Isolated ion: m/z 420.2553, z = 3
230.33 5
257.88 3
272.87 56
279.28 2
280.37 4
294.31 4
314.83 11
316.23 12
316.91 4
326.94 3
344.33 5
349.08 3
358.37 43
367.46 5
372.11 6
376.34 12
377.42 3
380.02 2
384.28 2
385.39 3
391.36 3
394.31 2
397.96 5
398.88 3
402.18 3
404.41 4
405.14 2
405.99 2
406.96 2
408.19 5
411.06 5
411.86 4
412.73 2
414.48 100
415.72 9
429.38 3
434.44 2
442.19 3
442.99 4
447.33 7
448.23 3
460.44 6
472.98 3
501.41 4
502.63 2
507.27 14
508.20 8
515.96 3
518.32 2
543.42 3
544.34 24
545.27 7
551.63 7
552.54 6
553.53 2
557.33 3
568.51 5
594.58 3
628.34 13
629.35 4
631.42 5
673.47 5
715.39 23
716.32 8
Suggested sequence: [+229.1629]-GAQAASPAK[+229.1629]
Est. probability: 0.99
Modifications: a TMT 6/10/11-plex tag on the N-terminus and a TMT 6/10/11-plex tag on K9; Formula: C49[13C]8H97N13[15N]2O16; Monoisotopic mass: 1257.7447 Da; Precursor mass error: -0.5 ppm; Matched intensity: 56%; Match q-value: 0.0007; From protein: Tyrosine-protein phosphatase non-receptor type 1 (PTPN1, P18031); Position in protein: 381-389; Taxon: Homo sapiens; Residues whose order the peaks leave open: G1-A4
Ions assigned: 376.34 y(1); 447.33 y(2); 544.34 y(3); 272.87 y(3)++; 631.42 y(4); 316.23 y(4)++; 557.33 b(4); 628.34 b(5); 314.83 b(5)++; 715.39 b(6); 414.48 prec-H2O+++; 377.42 y(1) iso1; 448.23 y(2) iso1; 545.27 y(3) iso1; 629.35 b(5) iso1; 716.32 b(6) iso1

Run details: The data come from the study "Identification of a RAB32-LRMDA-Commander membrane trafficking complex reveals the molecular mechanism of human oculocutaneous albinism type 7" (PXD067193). Sample: Homo sapiens. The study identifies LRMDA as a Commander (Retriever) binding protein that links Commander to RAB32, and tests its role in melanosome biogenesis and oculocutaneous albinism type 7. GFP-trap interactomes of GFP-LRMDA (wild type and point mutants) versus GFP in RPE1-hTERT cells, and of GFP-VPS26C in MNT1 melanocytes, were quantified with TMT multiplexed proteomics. Experimental condition: material: GFP-trap pulldown from cultured cells; treatment: GFP-trap pull-down; method: TMT 10plex, high-pH fractionated, SPS-MS3, Proteome Discoverer result file. Enzyme used for proteolysis: trypsin. Tandem mass spectra were obtained by CID. Fragment masses are of low resolution, good to about 0.5 m/z.